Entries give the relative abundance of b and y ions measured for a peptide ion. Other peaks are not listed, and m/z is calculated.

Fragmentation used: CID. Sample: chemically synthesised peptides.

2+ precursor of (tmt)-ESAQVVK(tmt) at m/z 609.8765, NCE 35
359.213	57	b1
376.276	100	y1
387.258	1	y5^2
446.245	33	b2
475.344	84	y2
517.282	37	b3
574.413	48	y3
645.341	68	b4
702.471	37	y4
744.409	77	b5
773.508	31	y5
843.477	71	b6
860.540	74	y6

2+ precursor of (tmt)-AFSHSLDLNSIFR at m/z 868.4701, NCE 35
301.207	10	b1
375.219	4	y6^2
448.276	10	b2
489.274	6	y8^2
494.258	10	b7^2
522.303	4	y4
535.308	14	b3
550.801	4	b8^2
601.320	4	y10^2
607.822	6	b9^2
636.346	8	y5
644.836	10	y11^2
651.338	8	b10^2
672.367	14	b4
707.880	4	b11^2
718.370	4	y12^2
749.430	100	y6
759.399	16	b5
781.414	4	b12^2
872.483	2	b6
977.541	10	y8
987.510	76	b7
1064.573	29	y9
1100.594	6	b8
1201.632	20	y10
1214.637	6	b9
1288.664	20	y11
1435.733	18	y12
1561.821	8	b12

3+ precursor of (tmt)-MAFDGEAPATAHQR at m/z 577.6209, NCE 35
175.119	1	y1
220.622	2	y3^2
256.140	2	y4^2
303.178	9	y2
306.664	4	y5^2
342.183	4	y6^2
361.211	3	b1
390.709	85	y7^2
426.228	40	y8^2
432.248	18	b2
440.236	26	y3
511.274	19	y4
519.260	16	y10^2
612.321	33	y5
650.307	1	y12^2
683.358	21	y6
685.826	2	y13^2
694.343	34	b4
714.843	8	b12^2
751.365	20	b5
778.872	6	b13^2
780.411	100	y7
851.448	6	y8
880.407	53	b6
951.444	67	b7
1119.534	1	b9
1291.619	1	b11

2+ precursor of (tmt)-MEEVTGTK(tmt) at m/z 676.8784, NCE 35
361.211	24	b1
367.734	2	y5^2
376.276	41	y1
432.255	2	y6^2
477.323	19	y2
490.253	60	b2
496.777	4	y7^2
534.345	43	y3
619.296	100	b3
635.393	89	y4
718.364	59	b4
734.461	57	y5
819.412	39	b5
863.504	60	y6
876.433	17	b6
977.481	14	b7
992.546	51	y7

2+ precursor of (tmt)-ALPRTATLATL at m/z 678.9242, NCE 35
233.150	5	y2
301.207	19	b1
384.750	4	b5^2
414.291	22	b2
420.269	2	b6^2
470.793	10	b7^2
511.344	2	b3
518.318	6	y5
527.335	30	b8^2
528.824	2	y10^2
562.853	89	b9^2
589.356	2	y6
613.377	100	b10^2
667.445	3	b4
768.493	2	b5
839.530	2	b6
846.504	3	y8
940.578	11	b7
943.557	40	y9
1053.662	13	b8
1056.641	16	y10
1124.699	25	b9
1225.747	2	b10

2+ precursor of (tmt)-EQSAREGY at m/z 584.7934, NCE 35
182.081	6	y1
239.103	8	y2
341.661	2	y6^2
359.213	11	b1
401.224	37	b5^2
465.746	100	b6^2
487.271	19	b2
494.256	63	b7^2
524.246	5	y4
574.303	8	b3
595.283	3	y5
645.341	15	b4
682.315	6	y6
801.442	5	b5
810.374	11	y7
930.484	6	b6
987.506	6	b7

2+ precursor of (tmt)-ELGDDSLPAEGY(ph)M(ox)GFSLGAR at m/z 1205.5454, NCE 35
359.213	8	b1
416.262	3	y4
472.297	8	b2
503.294	6	y5
529.318	4	b3
644.345	59	b4
650.362	4	y6
707.383	6	y7
759.372	100	b5
782.847	2	y14^2
846.404	31	b6
854.419	4	y8
941.390	28	y17^2
959.488	98	b7
969.901	2	y18^2
1056.541	4	b8
1097.449	5	y9
1127.578	19	b9
1154.470	32	y10
1256.621	35	b10
1283.513	3	y11
1313.642	3	b11
1354.550	9	y12
1451.603	80	y13
1556.672	4	b12
1564.687	7	y14
1651.719	57	y15
1703.707	11	b13
1760.729	2	b14
1766.745	25	y16
1881.772	2	y17
1907.797	4	b15
1938.794	4	y18

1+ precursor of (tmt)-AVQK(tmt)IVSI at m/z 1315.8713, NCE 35
400.276	1	b2
528.334	4	b3
788.544	6	y5
885.592	64	b4
916.603	11	y6
998.676	93	b5
1015.671	11	y7
1097.745	100	b6
1184.777	47	b7

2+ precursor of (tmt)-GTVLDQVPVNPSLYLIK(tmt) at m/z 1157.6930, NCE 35
376.276	37	y1
388.239	11	b2
487.308	26	b3
489.360	11	y2
600.392	21	b4
602.444	21	y3
686.924	21	y10^2
715.419	100	b5
765.507	11	y4
843.477	32	b6
858.001	5	y13^2
914.543	5	y14^2
942.546	63	b7
965.623	5	y6
1039.599	16	b8
1062.676	32	y7
1138.667	16	b9
1176.719	11	y8
1252.710	16	b10
1372.840	74	y10
1471.909	16	y11
1599.967	58	y12
1714.994	16	y13
1939.110	5	b16

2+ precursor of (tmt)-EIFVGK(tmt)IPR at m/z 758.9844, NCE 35
272.172	12	y2
359.213	100	b1
385.256	5	y3
400.271	9	y5^2
449.805	5	y6^2
472.297	60	b2
523.340	11	y7^2
566.860	56	b6^2
579.882	80	y8^2
619.365	70	b3
623.402	87	b7^2
671.929	27	b8^2
718.434	62	b4
742.514	29	y4
775.455	10	b5
799.535	84	y5
898.604	52	y6
1045.672	94	y7
1132.713	24	b6
1158.756	71	y8
1245.797	27	b7
1342.850	31	b8

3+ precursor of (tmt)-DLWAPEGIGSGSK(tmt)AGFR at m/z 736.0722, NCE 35
345.197	15	b1
379.209	2	y3
447.772	1	y6^2
450.246	2	y4
458.281	8	b2
476.282	3	y7^2
519.798	3	y8^2
548.309	7	y9^2
604.851	3	y10^2
633.362	34	y11^2
644.361	14	b3
697.883	2	y12^2
715.398	100	b4
746.409	26	y13^2
781.928	21	y14^2
807.504	2	y5
812.450	1	b5
874.968	18	y15^2
878.985	3	b13^2
894.536	1	y6
914.504	5	b14^2
931.510	23	y16^2
941.493	13	b6
943.015	11	b15^2
951.557	3	y7
998.514	6	b7
1016.549	7	b16^2
1038.589	2	y8
1095.611	6	y9
1111.599	3	b8
1265.716	1	y11
1491.812	4	y13

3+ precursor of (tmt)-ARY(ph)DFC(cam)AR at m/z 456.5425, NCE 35
175.119	8	y1
203.597	1	y3^2
229.158	4	b2^2
246.156	7	y2
301.207	2	b1
350.673	3	b3^2
406.187	13	y3
408.186	100	b4^2
481.720	6	b5^2
534.210	1	y7^2
553.255	47	y4
561.736	21	b6^2
597.254	21	b7^2
668.282	4	y5
911.312	1	y6